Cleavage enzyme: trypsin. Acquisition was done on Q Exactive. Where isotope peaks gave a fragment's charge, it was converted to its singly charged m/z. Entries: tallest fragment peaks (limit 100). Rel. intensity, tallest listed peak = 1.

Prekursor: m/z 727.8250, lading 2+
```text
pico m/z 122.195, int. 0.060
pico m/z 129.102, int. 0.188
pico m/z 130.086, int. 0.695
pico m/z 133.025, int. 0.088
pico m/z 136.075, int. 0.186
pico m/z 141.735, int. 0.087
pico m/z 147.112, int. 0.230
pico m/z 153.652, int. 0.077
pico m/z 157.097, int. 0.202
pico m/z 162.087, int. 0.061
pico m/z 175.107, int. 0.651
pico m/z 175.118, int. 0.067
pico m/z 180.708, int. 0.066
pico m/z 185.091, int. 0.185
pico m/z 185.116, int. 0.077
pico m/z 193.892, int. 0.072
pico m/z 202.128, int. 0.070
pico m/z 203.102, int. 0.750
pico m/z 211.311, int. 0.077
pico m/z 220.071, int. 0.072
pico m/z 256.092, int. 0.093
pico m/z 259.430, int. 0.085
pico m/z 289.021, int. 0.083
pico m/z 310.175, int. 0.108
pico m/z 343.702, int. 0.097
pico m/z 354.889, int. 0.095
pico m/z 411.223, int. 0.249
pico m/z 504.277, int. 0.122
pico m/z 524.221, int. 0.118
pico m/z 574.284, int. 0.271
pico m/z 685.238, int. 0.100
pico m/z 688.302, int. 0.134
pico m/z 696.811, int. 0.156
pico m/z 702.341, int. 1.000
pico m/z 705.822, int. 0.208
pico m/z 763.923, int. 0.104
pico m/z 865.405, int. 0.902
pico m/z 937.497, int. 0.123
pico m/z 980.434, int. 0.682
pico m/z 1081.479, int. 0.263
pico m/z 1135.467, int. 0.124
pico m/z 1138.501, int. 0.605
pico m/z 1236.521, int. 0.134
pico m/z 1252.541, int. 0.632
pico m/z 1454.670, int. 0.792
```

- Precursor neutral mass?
  1453.635 Da, which is the difference m/z − 1.00728 multiplied by 2.

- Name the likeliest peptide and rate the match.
  TTNGTDYGAYTYK
Est. probability: 0.99

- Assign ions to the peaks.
  y1-H2O: 129.10
y1-NH3: 130.09
immonium Y: 136.08
y1: 147.11
a2: 175.11
b2-H2O: 185.09
b2: 203.10
y2: 310.18
y3: 411.22
y4: 574.28
y6: 702.34
y7: 865.41
y8: 980.43
y9: 1081.48
y10: 1138.50
y11: 1252.54

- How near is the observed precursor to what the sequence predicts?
  Referenced to the computed m/z of 727.8253, the error is -0.5 ppm.

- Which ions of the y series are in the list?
  y1, y2, y3, y4, y6, y7, y8, y9, y10 and y11.

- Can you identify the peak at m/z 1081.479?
  The peak at m/z 1081.479 is assigned to y9, which represents the last 9 residues (TDYGAYTYK), charge 1+.